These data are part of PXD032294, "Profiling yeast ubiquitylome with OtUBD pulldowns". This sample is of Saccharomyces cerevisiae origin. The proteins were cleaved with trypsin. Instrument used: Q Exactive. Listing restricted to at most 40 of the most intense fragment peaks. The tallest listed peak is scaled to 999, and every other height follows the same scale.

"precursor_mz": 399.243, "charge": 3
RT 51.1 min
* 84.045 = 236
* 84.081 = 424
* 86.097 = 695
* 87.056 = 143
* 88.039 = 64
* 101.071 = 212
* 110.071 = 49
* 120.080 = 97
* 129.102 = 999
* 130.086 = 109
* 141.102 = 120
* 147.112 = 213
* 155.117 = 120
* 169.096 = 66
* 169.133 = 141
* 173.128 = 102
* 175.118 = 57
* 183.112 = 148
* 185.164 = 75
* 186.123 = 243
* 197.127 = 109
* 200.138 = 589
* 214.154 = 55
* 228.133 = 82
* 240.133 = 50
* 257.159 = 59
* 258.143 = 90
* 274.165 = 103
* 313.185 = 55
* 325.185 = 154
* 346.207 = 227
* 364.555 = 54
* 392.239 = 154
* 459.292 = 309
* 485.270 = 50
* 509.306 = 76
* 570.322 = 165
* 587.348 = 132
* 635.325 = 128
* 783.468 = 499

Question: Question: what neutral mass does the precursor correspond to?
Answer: With 1.00728 as the proton mass, (m/z − 1.00728) × 3 = 1194.707 Da.

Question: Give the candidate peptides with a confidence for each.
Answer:
1. NLGKPVQLAQK, 99%

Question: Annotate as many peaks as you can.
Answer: 84.045 is immonium Q-NH3; 84.081 is immonium K-NH3; 86.097 is immonium L/I; 87.056 is a1; 101.071 is immonium Q; 129.102 is y1-H2O; 130.086 is y1-NH3; 147.112 is y1; 169.133 is int PV-CO; 186.123 is int GK; 197.127 is int PV; 200.138 is a2; 228.133 is b2; 257.159 is a3; 258.143 is y2-NH3; 313.185 is int QLA; 325.185 is int PVQ; 346.207 is y3; 392.239 is y7(2+); 459.292 is y4; 509.306 is int PVQLA; 570.322 is y5-NH3; 587.348 is y5; 783.468 is y7

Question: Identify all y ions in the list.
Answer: y1, y3, y4, y5 and y7.

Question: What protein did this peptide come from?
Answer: Imidazole glycerol phosphate synthase hisHF (HIS7, P33734), residues 275 to 285.